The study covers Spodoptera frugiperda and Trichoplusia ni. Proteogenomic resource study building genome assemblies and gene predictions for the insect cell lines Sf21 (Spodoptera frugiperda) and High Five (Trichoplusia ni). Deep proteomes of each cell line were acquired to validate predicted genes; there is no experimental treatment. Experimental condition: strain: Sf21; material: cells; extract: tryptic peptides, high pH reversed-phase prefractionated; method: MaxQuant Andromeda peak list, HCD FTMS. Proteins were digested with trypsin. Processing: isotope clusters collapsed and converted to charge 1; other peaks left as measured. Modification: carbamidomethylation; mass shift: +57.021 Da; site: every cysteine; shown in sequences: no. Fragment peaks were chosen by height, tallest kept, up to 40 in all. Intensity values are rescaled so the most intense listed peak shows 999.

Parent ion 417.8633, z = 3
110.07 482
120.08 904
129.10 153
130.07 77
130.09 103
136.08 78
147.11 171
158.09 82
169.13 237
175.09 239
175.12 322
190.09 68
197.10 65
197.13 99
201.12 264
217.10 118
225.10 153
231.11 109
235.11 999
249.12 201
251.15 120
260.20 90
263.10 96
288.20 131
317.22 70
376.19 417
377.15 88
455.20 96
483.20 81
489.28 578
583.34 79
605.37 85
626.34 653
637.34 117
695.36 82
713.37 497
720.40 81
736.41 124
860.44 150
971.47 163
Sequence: DFEFSHLNSR
Posterior probability: 65%
Also possible: DFEFSHLSNR, 25%
Peak labels (top candidate):
- H immonium, 110.07
- F immonium, 120.08
- y1-17, 158.09
- y1, 175.12
- internal-SH-28, 197.10
- internal-SH, 225.10
- a2, 235.11
- internal-HL, 251.15
- b2, 263.10
- y3, 376.19
- y4, 489.28
- y5, 626.34
- y6-18, 695.36
- y6, 713.37
- y7, 860.44
- y8-18, 971.47